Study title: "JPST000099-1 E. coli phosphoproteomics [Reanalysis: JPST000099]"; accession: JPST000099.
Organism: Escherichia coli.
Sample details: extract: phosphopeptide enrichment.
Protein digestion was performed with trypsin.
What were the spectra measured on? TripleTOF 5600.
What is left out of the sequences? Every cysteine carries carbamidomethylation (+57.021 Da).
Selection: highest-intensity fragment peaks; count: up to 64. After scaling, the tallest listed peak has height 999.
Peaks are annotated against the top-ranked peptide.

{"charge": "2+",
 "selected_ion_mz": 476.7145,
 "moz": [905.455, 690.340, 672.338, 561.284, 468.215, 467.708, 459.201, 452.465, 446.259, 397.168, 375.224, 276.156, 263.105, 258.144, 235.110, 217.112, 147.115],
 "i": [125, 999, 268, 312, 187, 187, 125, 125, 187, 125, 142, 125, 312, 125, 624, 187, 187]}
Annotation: {"147.115": "y1+ +K", "276.156": "y2+ +E", "375.224": "y3+ +V", "446.259": "y4+ +A", "561.284": "y5+ +D", "690.340": "y6+ +E", "263.105": "b2+ +DF", "258.144": "y2-H2O+", "235.110": "a2+", "467.708": "precursor-H2O++"}
Match: DFEDAVEK (prob. 0.99)
Mods: none; Explained intensity: 74%; Order not fixed by the main ion series: D1-F2